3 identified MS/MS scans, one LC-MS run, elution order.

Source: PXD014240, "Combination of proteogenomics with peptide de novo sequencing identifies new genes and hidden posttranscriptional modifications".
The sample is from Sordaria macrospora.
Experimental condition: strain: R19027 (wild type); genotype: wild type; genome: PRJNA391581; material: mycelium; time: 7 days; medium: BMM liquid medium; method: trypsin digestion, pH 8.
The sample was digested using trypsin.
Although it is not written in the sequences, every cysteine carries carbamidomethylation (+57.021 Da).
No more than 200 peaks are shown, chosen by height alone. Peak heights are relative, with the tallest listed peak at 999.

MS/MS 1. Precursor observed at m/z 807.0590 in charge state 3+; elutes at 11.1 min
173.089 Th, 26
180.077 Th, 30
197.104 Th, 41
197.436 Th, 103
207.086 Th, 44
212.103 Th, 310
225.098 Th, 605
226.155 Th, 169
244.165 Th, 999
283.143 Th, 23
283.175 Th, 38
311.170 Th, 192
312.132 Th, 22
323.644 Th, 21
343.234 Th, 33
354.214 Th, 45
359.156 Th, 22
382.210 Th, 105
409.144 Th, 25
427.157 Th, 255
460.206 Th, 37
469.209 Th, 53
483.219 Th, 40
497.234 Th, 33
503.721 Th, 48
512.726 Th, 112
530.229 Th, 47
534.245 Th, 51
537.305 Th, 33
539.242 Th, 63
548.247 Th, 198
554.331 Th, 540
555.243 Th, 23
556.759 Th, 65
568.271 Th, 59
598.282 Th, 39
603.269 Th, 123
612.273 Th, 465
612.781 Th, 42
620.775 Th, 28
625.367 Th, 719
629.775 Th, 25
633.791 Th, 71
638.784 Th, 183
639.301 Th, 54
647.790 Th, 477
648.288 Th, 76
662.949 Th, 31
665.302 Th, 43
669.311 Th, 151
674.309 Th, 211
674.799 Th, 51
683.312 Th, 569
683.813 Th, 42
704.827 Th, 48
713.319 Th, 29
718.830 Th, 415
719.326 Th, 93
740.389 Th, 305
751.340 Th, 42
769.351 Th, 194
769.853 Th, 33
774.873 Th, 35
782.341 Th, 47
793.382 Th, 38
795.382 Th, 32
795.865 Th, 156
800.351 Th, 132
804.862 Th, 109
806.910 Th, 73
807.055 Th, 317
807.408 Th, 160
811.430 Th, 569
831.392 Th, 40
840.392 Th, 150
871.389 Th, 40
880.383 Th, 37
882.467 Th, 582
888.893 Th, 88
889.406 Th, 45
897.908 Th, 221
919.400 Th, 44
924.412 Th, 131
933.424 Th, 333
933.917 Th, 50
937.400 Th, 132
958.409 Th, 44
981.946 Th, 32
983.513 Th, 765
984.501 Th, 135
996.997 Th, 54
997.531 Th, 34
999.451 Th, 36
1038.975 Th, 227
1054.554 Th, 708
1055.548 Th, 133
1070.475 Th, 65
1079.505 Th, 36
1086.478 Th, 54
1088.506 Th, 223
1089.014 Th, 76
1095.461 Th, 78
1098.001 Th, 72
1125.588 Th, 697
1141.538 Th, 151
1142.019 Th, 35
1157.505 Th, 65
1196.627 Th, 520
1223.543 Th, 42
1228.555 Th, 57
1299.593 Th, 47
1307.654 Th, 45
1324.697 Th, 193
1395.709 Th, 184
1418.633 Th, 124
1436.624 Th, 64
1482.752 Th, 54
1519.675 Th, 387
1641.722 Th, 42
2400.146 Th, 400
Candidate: HSSDKGSTHSAQAAATAADAPNVPK (very strong)
Molecular formula: C99H159N33O38
What each peak is:
197.104 a2
207.086 b2-H2O
212.103 int. PN
225.098 b2
226.155 y2-H2O
244.165 y2
311.170 int. PNV
312.132 b3
343.234 y3
359.156 int. TAAD
382.210 int. APNV
409.144 b4-H2O
427.157 b4
460.206 b9-H2O^2
469.209 b9^2
503.721 b10-H2O^2
512.726 b10^2
537.305 y5-NH3
539.242 b11-H2O^2
548.247 b11^2
554.331 y5
555.243 b5
603.269 b12-H2O^2
612.273 b6
625.367 y6
638.784 b13-H2O^2
647.790 b13^2
648.288 b13^2 isotope
674.309 b14-H2O^2
674.799 b14-NH3^2
683.312 b14^2
683.813 b14^2 isotope
718.830 b15^2
719.326 b15^2 isotope
740.389 y7
769.351 b16^2
769.853 b16^2 isotope
782.341 b8-H2O
795.865 b17-H2O^2
800.351 b8
804.862 b17^2
807.055 precursor^3
811.430 y8
831.392 b18-H2O^2
840.392 b18^2
882.467 y9
888.893 b19-H2O^2
897.908 b19^2
919.400 b9-H2O
924.412 b20-H2O^2
933.424 b20^2
937.400 b9
981.946 b21^2
983.513 y10
996.997 y21^2
1038.975 b22^2
1054.554 y11
1079.505 b23-H2O^2
1088.506 b23^2
1089.014 b23^2 isotope
1125.588 y12
1141.538 y24^2
1196.627 y13
1223.543 b12
1307.654 y14-NH3
1324.697 y14
1395.709 y15
1418.633 b15-H2O
1482.752 y16
1519.675 b16-H2O

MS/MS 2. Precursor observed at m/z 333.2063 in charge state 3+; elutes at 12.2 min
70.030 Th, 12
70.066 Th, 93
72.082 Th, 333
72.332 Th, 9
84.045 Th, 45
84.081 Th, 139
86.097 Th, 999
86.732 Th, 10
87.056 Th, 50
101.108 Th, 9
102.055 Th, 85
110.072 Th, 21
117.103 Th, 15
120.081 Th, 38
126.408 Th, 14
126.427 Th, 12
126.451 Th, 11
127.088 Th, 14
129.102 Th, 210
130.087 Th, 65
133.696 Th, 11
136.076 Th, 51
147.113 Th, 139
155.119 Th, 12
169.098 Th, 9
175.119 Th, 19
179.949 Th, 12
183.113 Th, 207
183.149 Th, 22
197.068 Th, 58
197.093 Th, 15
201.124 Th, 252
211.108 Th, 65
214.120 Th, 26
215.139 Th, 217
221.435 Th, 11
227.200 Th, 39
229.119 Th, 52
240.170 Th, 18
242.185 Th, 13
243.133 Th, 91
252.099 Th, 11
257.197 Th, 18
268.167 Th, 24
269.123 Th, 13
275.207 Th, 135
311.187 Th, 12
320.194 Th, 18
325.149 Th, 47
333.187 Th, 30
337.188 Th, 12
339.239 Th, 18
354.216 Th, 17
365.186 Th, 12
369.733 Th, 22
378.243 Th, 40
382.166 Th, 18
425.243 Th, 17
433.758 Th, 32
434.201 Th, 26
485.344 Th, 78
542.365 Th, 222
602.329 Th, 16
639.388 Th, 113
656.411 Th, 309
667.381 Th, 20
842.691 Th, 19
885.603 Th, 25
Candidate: LEVNGPIKK (very strong)
Molecular formula: C45H80N12O13
What each peak is:
70.066 Imm-P
72.082 Imm-V
84.045 Imm-E-H2O
84.081 Imm-K-NH3
86.097 Imm-L/I
87.056 Imm-N
101.108 Imm-K
102.055 Imm-E
129.102 y1-H2O
130.087 y1-NH3
147.113 y1
201.124 int. EV-CO
211.108 int. EV-H2O
214.120 int. VN
215.139 a2
229.119 int. EV
242.185 int. IK
243.133 b2
257.197 y2-H2O
268.167 int. GPI
269.123 int. NGP
275.207 y2
320.194 y6-NH3^2
339.239 int. PIK
369.733 y7-NH3^2
378.243 y7^2
433.758 y8-H2O^2
485.344 y4
542.365 y5
639.388 y6-NH3
656.411 y6

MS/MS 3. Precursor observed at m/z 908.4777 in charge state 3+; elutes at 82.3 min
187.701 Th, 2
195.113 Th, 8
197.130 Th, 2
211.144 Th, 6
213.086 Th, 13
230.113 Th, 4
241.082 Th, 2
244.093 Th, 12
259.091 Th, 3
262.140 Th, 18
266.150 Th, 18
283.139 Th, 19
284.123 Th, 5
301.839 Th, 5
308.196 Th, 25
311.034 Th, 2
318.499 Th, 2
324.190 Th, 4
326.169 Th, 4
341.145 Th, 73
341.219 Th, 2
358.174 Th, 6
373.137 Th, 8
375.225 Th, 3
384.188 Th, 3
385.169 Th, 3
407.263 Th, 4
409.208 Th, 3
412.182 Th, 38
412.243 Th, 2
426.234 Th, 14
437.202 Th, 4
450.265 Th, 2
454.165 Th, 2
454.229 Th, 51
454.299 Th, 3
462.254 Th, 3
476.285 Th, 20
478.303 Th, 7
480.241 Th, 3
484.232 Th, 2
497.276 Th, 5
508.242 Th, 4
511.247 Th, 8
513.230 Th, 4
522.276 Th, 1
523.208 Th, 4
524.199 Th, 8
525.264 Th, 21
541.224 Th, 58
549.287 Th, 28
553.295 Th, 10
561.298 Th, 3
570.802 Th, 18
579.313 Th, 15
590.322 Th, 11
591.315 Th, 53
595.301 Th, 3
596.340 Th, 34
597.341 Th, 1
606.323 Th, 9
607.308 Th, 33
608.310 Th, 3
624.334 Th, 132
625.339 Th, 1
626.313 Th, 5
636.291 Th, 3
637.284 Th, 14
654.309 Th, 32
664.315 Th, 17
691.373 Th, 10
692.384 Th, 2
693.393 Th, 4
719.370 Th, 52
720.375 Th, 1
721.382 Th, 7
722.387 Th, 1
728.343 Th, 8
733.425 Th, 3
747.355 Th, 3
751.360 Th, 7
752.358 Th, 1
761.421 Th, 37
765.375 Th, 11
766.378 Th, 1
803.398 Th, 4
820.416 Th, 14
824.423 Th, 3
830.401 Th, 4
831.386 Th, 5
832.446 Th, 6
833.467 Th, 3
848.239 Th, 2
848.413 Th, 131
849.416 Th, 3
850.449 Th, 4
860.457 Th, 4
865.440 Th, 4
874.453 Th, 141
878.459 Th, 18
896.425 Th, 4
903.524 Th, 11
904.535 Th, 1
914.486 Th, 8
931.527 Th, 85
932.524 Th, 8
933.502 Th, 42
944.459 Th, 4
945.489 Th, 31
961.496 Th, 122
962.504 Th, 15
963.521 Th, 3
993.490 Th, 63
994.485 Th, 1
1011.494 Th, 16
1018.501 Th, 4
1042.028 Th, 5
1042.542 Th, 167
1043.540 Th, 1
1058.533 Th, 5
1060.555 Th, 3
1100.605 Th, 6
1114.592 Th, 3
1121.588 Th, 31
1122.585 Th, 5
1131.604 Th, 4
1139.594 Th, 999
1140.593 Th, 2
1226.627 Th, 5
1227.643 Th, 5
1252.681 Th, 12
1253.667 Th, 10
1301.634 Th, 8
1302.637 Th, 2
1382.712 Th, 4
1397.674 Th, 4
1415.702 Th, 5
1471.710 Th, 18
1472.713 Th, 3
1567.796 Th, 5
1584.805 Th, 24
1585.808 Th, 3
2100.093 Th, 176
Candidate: VAPDQLPPLPANEELPPAPIDSSIDK (strong)
Molecular formula: C122H195N29O41
What each peak is:
195.113 int. PP
211.144 int. LP
213.086 int. PD
241.082 int. EE-H2O
244.093 int. DQ
259.091 int. EE
262.140 y2
266.150 int. PPA
283.139 int. PAN
284.123 int. APD
308.196 int. LPP
326.169 int. PID
341.145 int. PDQ
373.137 int. NEE
375.225 y3
412.182 int. APDQ
454.229 int. PDQL
462.254 y4
476.285 int. PPLPA
511.247 b5
541.224 int. PANEE
549.287 y5
561.298 y11-H2O^2
591.315 int. PPAPID
596.340 a6
597.341 a6 isotope
606.323 b6-H2O
607.308 b6-NH3
608.310 b6-NH3 isotope
624.334 b6
625.339 b6 isotope
654.309 int. PANEEL
664.315 y6
691.373 y13^2
693.393 a7
721.382 b7
722.387 b7 isotope
874.453 y8
903.524 a9
904.535 a9 isotope
931.527 b9
932.524 b9 isotope
945.489 y9
1042.028 y20-NH3^2
1042.542 y10
1043.540 y10 isotope
1121.588 y11-H2O
1122.585 y11-H2O isotope
1139.594 y11
1140.593 y11 isotope
1252.681 y12
1567.796 b15-NH3
2100.093 y20